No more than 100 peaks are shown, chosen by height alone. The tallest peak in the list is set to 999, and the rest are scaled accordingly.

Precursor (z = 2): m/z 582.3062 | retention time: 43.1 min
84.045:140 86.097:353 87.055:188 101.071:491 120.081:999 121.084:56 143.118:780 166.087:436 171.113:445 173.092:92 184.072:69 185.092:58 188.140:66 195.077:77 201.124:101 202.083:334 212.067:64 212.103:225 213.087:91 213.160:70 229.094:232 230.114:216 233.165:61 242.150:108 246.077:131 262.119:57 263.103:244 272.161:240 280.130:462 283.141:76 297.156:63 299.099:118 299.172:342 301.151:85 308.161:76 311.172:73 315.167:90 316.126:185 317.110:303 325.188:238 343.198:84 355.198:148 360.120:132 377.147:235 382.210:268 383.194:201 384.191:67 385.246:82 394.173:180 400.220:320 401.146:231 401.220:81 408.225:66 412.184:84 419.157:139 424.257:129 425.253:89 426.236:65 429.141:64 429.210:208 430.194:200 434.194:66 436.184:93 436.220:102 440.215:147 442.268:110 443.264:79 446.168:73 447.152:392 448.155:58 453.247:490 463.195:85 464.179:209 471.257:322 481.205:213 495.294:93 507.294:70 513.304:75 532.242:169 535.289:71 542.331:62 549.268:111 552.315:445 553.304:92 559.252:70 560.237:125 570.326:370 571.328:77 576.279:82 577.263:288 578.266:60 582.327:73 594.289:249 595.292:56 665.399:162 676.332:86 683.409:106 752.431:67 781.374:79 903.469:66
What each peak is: 120.08 -> immonium F, 143.12 -> a2, 101.07 -> immonium Q, 453.25 -> b5-18, 280.13 -> y2, 171.11 -> b2, 552.32 -> b6-18, 166.09 -> y1, 570.33 -> b6, 86.10 -> immonium L/I, 299.17 -> b3, 202.08 -> int(SN), 471.26 -> b5, 400.22 -> b4, 577.26 -> y5-17, 382.21 -> b4-18, 594.29 -> y5, 263.10 -> y2-17, 272.16 -> int(TAV), 325.19 -> int(LQT-18), 377.15 -> y3-17, 229.09 -> int(NN), 212.10 -> int(QT-18), 230.11 -> int(QT), 481.21 -> y4, 464.18 -> y4-17, 429.21 -> int(LSNN), 383.19 -> b4-17, 87.06 -> immonium N, 316.13 -> int(SNN), 394.17 -> y3, 665.40 -> b7-18, 84.05 -> immonium Q-17, 242.15 -> int(LQ), 683.41 -> b7, 201.12 -> int(LS), 173.09 -> int(TA), 553.30 -> b6-17, 315.17 -> int(LSN), 676.33 -> y6-17, 463.20 -> y4-18, 301.15 -> int(QTA), 343.20 -> int(LQT), 576.28 -> y5-18, 385.25 -> int(TAVL), 401.22 -> b4 M+1, 443.26 -> a5, 571.33 -> b6 M+1, 283.14 -> int(QTA-18), 213.16 -> int(VL), 184.07 -> int(SN-18), 752.43 -> b8-18, 297.16 -> int(LSN-18), 542.33 -> a6, 578.27 -> y5-17 M+1, 262.12 -> y2-18, 595.29 -> y5 M+1, 121.08 -> immonium F M+1
Leading candidate: GLQTAVLSNNF (confidence 0.99)
Mods: none | Elemental formula: C51H82N14O17 | Calculated mass: 1162.5982 Da | Precursor error: -0.3 ppm | Intensity explained: 73% | Backbone bonds with an ion: 9 of 10 | Protein: Acyl-CoA dehydrogenase family member 10 (ACAD10, Q6JQN1) | Residues: 149-159 | Species: Homo sapiens | Order not fixed by the main ion series: G1-L2

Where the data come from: Source organism: Homo sapiens. The study examines how ACAD10 and ACAD11 metabolize 4-hydroxy fatty acids and how ACAD10 is internally cleaved during maturation. This dataset contains proteomic analysis of HA-tagged ACAD10 pulled down from HepG2 cells, used to map the internal cleavage site of ACAD10 by searching with trypsin or GluC (semi-specific) digestion settings. Recorded for this sample: material: cell lysate affinity pull-down; extract: anti-HA pull-down. Peptides were produced with trypsin as the protease. Instrument and fragmentation method: Orbitrap Fusion Lumos, HCD.